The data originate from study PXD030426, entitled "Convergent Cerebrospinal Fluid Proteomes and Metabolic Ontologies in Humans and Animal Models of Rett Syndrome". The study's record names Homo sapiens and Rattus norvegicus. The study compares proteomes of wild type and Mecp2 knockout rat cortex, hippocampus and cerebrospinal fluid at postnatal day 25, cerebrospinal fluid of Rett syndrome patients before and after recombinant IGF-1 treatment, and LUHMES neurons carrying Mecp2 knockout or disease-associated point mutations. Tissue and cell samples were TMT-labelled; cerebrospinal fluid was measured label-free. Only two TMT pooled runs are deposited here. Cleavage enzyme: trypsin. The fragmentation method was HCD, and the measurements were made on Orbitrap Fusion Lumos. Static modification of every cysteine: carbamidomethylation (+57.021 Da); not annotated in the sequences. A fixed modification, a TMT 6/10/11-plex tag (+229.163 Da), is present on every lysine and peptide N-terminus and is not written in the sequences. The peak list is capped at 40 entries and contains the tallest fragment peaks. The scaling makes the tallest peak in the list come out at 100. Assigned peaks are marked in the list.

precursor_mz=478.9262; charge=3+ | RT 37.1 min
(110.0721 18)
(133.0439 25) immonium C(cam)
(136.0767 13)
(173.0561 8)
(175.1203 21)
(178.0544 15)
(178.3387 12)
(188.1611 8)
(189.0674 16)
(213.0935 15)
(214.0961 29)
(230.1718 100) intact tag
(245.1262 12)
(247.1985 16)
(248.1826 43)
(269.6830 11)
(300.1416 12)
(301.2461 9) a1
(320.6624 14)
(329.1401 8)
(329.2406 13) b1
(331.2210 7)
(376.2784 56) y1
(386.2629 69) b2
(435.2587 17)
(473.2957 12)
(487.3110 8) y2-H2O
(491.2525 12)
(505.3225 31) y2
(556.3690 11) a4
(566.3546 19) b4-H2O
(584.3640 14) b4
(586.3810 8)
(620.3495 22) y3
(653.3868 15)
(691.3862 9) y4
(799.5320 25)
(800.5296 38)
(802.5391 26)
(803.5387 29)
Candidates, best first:
  VGPTCADEK (secure, 99%)
Modifications: only the fixed ones | Monoisotopic mass: 1433.7590 Da | Explained intensity: 46% | Bonds covered: 7 of 8 | Measured neutral mass: 1433.757 Da | Residues the ladder does not order: P3-T4